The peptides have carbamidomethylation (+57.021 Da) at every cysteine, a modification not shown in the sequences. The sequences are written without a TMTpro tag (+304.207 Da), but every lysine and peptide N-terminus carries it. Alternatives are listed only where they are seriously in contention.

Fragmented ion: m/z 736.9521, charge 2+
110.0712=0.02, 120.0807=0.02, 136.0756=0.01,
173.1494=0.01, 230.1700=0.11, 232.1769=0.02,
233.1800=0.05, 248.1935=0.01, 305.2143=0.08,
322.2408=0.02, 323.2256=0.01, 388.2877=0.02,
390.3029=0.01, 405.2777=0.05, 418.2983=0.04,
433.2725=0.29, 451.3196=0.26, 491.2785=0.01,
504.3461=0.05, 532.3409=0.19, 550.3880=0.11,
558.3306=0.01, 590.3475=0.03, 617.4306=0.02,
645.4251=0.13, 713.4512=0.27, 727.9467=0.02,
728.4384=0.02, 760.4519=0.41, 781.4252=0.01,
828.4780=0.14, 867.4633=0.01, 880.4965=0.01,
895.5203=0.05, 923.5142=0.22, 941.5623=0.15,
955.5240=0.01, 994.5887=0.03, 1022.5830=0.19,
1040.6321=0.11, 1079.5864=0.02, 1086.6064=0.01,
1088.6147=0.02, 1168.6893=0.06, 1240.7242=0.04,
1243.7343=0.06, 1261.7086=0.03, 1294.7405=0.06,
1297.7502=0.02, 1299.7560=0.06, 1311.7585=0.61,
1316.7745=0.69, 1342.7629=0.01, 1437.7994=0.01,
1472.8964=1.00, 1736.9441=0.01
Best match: QVLDYVK
Confidence: very high
Alternatives: none close
Mods: only the fixed ones
Elemental formula: C56[13C]14H115N11[15N]4O18
Matched intensity: 64%
Cleavages seen: 6 of 6
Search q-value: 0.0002
From protein: FERM, ARHGEF and pleckstrin domain-containing protein 1 (Farp1, F1LYQ8)
Location: 346-352
Peak assignments: imm. Y (136.0756) | intact tag (305.2143) | a1 (405.2777) | b1 (433.2725) | y1 (451.3196) | a2 (504.3461) | b2 (532.3409) | y2 (550.3880) | a3 (617.4306) | b3 (645.4251) | y3 (713.4512) | precursor-H2O(2+) (727.9467) | precursor-NH3(2+) (728.4384) | b4 (760.4519) | y4 (828.4780) | a5 (895.5203) | b5 (923.5142) | y5 (941.5623) | a6 (994.5887) | b6 (1022.5830) | y6 (1040.6321) | precursor (1472.8964)

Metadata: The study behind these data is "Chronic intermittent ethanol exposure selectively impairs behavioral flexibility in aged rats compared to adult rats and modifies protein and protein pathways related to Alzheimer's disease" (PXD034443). Sample from Rattus norvegicus. Sample details: material: hippocampus; time: young adult (8 weeks old at start); tmt mix: ethanol gavage and water gavage rats; fraction: 8. Proteins were cut into peptides with trypsin. Spectra were acquired on Q Exactive HF.